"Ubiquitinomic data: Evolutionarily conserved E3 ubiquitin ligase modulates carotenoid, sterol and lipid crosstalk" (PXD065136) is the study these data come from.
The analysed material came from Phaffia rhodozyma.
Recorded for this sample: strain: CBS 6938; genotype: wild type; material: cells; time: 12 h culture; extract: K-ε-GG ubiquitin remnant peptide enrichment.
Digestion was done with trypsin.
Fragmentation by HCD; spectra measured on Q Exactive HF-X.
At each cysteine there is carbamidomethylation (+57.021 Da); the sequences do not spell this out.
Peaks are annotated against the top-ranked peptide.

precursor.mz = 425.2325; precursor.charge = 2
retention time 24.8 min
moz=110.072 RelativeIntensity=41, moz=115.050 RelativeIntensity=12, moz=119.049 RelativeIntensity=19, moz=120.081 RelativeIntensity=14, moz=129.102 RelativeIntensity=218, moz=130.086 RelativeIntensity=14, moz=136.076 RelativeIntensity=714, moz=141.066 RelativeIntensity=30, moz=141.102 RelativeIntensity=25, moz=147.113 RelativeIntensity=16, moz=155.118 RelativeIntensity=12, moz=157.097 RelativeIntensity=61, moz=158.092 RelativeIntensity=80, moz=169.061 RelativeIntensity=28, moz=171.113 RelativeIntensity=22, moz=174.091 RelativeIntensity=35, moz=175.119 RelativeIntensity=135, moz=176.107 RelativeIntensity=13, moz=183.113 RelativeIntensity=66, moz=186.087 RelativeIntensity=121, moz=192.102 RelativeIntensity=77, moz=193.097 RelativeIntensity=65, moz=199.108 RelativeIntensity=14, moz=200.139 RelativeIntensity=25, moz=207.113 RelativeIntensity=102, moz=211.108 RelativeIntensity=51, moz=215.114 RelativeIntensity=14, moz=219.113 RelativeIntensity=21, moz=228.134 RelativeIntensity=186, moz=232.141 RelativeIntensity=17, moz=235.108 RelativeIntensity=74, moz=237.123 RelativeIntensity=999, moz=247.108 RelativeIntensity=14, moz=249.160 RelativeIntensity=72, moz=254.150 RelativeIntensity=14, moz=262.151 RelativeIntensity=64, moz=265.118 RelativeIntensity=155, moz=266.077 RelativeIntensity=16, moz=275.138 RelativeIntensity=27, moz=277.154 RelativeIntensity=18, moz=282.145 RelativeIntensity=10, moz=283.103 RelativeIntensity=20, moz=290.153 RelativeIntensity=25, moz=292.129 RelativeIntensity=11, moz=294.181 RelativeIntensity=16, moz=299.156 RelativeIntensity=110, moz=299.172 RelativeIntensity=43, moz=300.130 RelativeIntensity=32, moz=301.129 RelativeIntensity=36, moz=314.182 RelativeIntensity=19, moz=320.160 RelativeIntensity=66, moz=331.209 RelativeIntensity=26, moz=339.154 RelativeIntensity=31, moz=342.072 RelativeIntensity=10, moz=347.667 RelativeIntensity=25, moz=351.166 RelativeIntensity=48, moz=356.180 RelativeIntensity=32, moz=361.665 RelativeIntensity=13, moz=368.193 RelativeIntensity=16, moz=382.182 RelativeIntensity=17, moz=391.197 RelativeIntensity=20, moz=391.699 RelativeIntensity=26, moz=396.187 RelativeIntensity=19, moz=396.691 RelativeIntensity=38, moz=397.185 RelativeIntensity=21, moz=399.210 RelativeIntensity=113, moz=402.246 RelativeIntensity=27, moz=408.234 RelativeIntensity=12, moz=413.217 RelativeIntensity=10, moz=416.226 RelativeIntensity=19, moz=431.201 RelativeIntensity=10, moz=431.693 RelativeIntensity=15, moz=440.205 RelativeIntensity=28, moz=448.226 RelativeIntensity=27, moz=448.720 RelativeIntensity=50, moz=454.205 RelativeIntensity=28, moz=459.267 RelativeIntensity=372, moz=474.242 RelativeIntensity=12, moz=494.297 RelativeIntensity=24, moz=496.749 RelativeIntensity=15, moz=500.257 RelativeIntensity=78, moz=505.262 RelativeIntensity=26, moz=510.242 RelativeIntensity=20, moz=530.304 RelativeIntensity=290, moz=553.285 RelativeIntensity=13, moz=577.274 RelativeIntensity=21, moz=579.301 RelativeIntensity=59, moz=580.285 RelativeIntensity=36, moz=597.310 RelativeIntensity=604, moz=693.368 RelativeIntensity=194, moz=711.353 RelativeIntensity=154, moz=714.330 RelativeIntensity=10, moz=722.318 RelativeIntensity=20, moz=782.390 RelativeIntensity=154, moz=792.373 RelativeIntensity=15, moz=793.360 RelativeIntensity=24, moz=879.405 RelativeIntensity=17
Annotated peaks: [(175.119, "y1"), (232.141, "y2"), (331.209, "y3"), (402.246, "y4"), (459.267, "y5"), (530.304, "y6"), (693.368, "y7"), (157.097, "b2"), (320.160, "b3"), (391.197, "b4"), (158.092, "y1-17"), (215.114, "y2-17"), (314.182, "y3-17"), (129.102, "a2"), (416.226, "precursor-18^2"), (228.134, "GAV internal"), (292.129, "YAG internal"), (299.172, "AGAV internal"), (136.076, "imm. Y")]
Match: GVYAGAVGR [99%]
Formula: C37H60N12O11 | Mass error: -0.0 ppm | Intensity explained: 36% | Backbone bonds with an ion: 7 of 8 | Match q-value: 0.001 | Taxon: Phaffia rhodozyma | Precursor neutral mass: 848.450 Da